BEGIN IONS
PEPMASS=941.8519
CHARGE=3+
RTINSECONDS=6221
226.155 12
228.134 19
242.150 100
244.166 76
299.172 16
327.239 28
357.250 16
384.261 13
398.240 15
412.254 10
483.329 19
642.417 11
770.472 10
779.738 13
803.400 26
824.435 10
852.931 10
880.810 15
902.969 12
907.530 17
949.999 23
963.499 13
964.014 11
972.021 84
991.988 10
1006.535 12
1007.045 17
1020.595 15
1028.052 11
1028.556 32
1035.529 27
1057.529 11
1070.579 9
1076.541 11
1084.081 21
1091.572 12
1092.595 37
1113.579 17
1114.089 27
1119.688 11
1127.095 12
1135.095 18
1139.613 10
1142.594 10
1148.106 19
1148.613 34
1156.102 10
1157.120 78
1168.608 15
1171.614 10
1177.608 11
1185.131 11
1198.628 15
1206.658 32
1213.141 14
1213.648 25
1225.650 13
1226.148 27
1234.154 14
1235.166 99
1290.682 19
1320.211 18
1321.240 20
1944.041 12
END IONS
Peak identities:
y(2)	244.166
y(3)	357.250
y(6)	642.417
y(7)	770.472
y(8)	907.530
y(10)	1119.688
y(14)^2	824.435
y(17)^2	972.021
y(18)^2	1028.556
y(19)^2	1092.595
y(20)^2	1157.120
y(21)^2	1206.658
y(22)^2	1235.166
y(24)^2	1320.211
b(3)	242.150
b(5)	412.254
b(20)^2	1091.572
b(21)^2	1127.095
b(22)^2	1177.608
b(23)^2	1234.154
b(24)^2	1290.682
y(2)-18	226.155
y(17)-17^2	963.499
y(19)-17^2	1084.081
y(20)-18^2	1148.106
y(20)-17^2	1148.613
y(22)-18^2	1226.148
b(22)-18^2	1168.608
b(23)-17^2	1225.650
a(5)	384.261
internal-GLG	228.134
Peptide: ALGLGVEQLPVVFEDVVLHQATILPK, carrying a calcium ion in place of two protons (+37.947 Da) at an undetermined site
Reliability: strong, 90%
Source protein: Fatty acid synthase (FASN, P49327) | Measured neutral mass: 2822.534 Da

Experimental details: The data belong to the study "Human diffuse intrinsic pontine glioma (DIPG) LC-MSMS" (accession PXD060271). Taxonomy: Homo sapiens. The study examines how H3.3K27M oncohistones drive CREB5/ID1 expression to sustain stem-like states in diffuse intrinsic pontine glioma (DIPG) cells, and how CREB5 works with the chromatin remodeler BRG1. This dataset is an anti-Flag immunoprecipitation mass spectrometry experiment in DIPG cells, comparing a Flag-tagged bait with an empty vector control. Recorded for this sample: material: cells; extract: anti-Flag immunoprecipitation. Proteolytic enzyme: trypsin. MS2 spectra: HCD, acquired on Q Exactive HF.